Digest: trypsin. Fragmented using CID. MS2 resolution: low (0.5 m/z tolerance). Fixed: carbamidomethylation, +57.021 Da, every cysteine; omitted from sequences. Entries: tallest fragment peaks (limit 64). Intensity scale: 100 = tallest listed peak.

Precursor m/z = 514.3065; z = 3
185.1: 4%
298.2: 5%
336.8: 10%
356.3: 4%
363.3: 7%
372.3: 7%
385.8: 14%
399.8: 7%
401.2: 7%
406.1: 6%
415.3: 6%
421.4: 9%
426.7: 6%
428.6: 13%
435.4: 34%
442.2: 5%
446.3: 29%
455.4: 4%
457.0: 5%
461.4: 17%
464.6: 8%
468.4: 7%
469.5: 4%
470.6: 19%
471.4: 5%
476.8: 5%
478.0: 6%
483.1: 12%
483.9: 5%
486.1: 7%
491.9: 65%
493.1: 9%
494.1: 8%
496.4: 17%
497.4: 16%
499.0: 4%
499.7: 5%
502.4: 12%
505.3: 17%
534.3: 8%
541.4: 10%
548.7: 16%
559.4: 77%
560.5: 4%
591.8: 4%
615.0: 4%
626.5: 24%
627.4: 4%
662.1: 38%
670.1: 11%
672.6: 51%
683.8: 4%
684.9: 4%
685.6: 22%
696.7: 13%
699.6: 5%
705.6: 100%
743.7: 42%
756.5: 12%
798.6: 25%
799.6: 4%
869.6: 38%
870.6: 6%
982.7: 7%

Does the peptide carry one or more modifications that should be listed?
None.

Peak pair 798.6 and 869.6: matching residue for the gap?
The spacing comes out at 71.0. That corresponds to alanine (A), residue mass 71.0.

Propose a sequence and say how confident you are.
1. LNKDDVLAILRASL (prob. 0.99)

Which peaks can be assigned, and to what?
  446.3 y4
  559.4 y5
  672.6 y6
  743.7 y7
  372.3 y7^2
  356.3 b3
  685.6 b6
  798.6 b7
  869.6 b8
  435.4 b8^2
  982.7 b9
  491.9 b9^2
  548.7 b10^2
  626.5 b11^2
  662.1 b12^2
  705.6 b13^2
  483.1 b9-H2O^2
  696.7 b13-H2O^2
  560.5 y5 M+1
  799.6 b7 M+1
  870.6 b8 M+1

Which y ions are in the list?
y4, y5, y6 and y7.

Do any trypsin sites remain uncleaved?
No cut occurred after K3 and R11, so the count is 2.

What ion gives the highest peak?
The signal at m/z 705.6 corresponds to b13^2, namely the first 13 residues (LNKDDVLAILRAS), charge 2+.